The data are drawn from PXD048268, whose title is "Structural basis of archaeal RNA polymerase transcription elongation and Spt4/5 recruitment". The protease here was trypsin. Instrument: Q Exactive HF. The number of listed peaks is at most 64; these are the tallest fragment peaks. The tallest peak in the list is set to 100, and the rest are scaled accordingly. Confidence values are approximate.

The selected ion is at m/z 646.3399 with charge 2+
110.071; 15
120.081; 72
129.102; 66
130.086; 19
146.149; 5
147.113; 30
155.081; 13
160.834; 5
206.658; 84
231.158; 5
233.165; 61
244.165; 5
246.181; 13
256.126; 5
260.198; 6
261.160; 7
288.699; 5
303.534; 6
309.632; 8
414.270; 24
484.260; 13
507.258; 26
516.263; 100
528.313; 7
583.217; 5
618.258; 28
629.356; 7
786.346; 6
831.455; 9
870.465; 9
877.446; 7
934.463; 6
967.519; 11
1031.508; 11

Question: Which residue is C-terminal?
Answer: Lysine, i.e. K.

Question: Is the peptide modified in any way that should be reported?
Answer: Yes, the peptide bears oxidation on M6.

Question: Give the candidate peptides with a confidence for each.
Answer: FLPGTM[Oxidation]TNPAVK
Confidence in the match: 99%

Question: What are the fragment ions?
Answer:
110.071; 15 unknown
120.081; 72 immonium F
129.102; 66 y1-H2O
130.086; 19 y1-NH3
146.149; 5 unknown
147.113; 30 y1
155.081; 13 int(PG)
160.834; 5 unknown
206.658; 84 unknown
231.158; 5 unknown
233.165; 61 a2
244.165; 5 unknown
246.181; 13 y2
256.126; 5 unknown
260.198; 6 unknown
261.160; 7 b2
288.699; 5 unknown
303.534; 6 unknown
309.632; 8 unknown
414.270; 24 y4
484.260; 13 y10-CH4SO^2
507.258; 26 y10-H2O^2
516.263; 100 y10^2
528.313; 7 y5
583.217; 5 unknown
618.258; 28 int(PGTM[Oxidation]TN)
629.356; 7 y6
786.346; 6 unknown
831.455; 9 unknown
870.465; 9 y9-CH4SO
877.446; 7 y8
934.463; 6 y9
967.519; 11 y10-CH4SO
1031.508; 11 y10

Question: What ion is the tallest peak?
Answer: The signal at m/z 516.263 corresponds to y10^2, namely the last 10 residues (PGTMTNPAVK), charge 2+.

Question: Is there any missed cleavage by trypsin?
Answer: None.

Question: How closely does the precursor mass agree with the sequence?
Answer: m/z calculated: 646.3394. Resulting error: +0.8 ppm.

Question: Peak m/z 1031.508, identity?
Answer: The identity of the m/z 1031.508 peak is y10: the last 10 residues (PGTMTNPAVK), charge 1+.